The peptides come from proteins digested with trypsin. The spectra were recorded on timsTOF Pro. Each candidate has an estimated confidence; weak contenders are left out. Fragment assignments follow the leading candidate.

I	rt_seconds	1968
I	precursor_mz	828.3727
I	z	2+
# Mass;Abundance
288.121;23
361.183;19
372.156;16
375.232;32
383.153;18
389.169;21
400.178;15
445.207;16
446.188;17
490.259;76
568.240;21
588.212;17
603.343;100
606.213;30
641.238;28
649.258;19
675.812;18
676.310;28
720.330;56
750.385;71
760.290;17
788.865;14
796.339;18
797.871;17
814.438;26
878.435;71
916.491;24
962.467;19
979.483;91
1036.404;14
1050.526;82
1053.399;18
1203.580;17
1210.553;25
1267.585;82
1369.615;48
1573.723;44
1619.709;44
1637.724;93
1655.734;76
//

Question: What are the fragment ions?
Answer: y3 375.232 | y4 490.259 | y5 603.343 | y6 750.385 | y7 878.435 | y8 979.483 | y9 1050.526 | y10 1210.553 | y11 1267.585 | y13++ 720.330 | b3 288.121 | b4 389.169 | b5 446.188 | b6 606.213 | b10 1053.399 | y7-CH4SO 814.438 | y8-NH3 962.467 | y11-CH4SO 1203.580 | y12-H2O++ 675.812 | y12-NH3++ 676.310 | b6-H2O 588.212 | b8-H2O 760.290 | prec 1655.734

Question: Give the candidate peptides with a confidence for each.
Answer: TDATGC[+57.0215]ATQM[+15.9949]IDVTR
Probability correct: 99%
Could also be: none found

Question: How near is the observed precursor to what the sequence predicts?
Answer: We calculate m/z 828.3718, so the error is +1.1 ppm.